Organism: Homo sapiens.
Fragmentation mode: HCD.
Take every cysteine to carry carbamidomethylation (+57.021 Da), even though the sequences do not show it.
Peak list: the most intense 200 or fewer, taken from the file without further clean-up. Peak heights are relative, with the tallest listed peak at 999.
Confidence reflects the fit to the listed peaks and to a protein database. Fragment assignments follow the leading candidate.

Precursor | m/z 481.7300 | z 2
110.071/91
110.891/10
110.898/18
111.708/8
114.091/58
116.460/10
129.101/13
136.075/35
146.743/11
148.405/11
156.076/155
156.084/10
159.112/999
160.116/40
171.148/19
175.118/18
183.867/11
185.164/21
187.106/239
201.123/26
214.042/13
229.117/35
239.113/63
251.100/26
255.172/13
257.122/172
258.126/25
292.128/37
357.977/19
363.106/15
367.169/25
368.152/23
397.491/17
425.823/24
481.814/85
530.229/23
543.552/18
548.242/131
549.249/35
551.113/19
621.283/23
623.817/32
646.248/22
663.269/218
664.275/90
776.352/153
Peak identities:
- 156.08: y1
- 257.12: y2
- 548.24: y4
- 663.27: y5
- 776.35: y6
- 187.11: b2
- 239.11: y2-H2O
- 367.17: y3-H2O
- 368.15: y3-NH3
- 530.23: y4-H2O
- 646.25: y5-NH3
- 159.11: a2
- 201.12: internal ID-CO
- 229.12: internal ID
- 292.13: internal YQ
- 110.07: imm(H)
- 136.08: imm(Y)
- 160.12: a2 M+1
- 258.13: y2 M+1
- 549.25: y4 M+1
- 664.28: y5 M+1
First choice: SVIDYQTH, 99%
Mods: none
Calculated mass: 961.4505 Da
Protein: Transmembrane emp24 domain-containing protein 7 (TMED7, Q9Y3B3)
Residues: 160-167
Protein's organism: Homo sapiens
Neutral mass: 961.445 Da
Order taken from the database: S1-V2, Y5-Q6